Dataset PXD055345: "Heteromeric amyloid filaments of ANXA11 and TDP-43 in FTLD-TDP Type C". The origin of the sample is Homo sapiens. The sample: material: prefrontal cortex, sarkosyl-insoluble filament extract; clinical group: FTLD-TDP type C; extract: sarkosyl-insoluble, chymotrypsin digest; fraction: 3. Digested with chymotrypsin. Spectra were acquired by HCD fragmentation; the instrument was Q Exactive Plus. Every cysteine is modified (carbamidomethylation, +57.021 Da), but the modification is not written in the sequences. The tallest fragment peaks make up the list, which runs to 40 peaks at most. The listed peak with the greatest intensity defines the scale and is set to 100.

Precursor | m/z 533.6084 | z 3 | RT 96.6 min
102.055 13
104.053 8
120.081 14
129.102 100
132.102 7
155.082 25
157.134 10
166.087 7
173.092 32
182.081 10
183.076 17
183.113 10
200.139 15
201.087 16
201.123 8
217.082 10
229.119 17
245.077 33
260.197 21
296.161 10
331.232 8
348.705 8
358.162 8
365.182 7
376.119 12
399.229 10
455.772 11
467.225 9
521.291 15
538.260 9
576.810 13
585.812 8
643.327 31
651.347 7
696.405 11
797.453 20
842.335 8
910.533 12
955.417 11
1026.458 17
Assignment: EALDEMLTHDIAKL, probability 0.99
PTMs: none | Precursor error: +0.8 ppm | Intensity explained: 62% | Cleavages seen: 10 of 13 | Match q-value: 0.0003 | Stretches of unproven order: E1-A2, H9-I11
Peak labels: y1 132.102, y2 260.197, y3 331.232, y6 696.405, y6^2+ 348.705, y7 797.453, y7^2+ 399.229, y8 910.533, y8^2+ 455.772, y9^2+ 521.291, y10^2+ 585.812, y11^2+ 643.327, b2 201.087, y10-H2O^2+ 576.810, b2-H2O 183.076, b3-H2O 296.161, a1 102.055, a2 173.092, int AK 200.139, int LD-CO 201.123, int DE-CO 217.082, int LD 229.119, int DE 245.077, int LDE 358.162, int DEM 376.119, int LTHD 467.225, M immonium 104.053